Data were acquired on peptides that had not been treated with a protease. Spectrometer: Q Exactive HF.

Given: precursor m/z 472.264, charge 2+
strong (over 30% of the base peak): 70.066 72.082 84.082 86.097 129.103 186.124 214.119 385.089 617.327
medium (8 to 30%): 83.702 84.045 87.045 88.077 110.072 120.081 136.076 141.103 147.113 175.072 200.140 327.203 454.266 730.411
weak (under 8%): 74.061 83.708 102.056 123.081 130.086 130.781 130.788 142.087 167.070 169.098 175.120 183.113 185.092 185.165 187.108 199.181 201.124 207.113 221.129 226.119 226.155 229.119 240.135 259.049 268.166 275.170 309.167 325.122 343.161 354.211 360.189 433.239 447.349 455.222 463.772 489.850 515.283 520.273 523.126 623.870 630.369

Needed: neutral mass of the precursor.
942.513 Da, where the mass equals 2 times (m/z − 1.00728).

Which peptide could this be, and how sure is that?
NVIPSSAQK
Assignment confidence: 0.99
Could also be: none

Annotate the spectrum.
{"y1 +K": 147.113, "y2 +Q": 275.170, "y4 +SA": 433.239, "y5 +S": 520.273, "y6 +P": 617.327, "y6++": 309.167, "y7 +I": 730.411, "b2 +NV": 214.119, "b3 +I": 327.203, "y1-H2O": 129.103, "y1-NH3": 130.086, "a2": 186.124, "SS internal": 175.072, "PS internal": 185.092, "PSSA internal": 343.161, "immonium P": 70.066, "immonium V": 72.082, "immonium Q-NH3": 84.045, "immonium K-NH3": 84.082, "immonium L/I": 86.097}

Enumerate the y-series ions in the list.
y1, y2, y4, y5, y6 and y7.

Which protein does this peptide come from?
Centromere protein C (CENPC, Q03188), residues 172 to 180.

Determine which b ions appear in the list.
b2 and b3.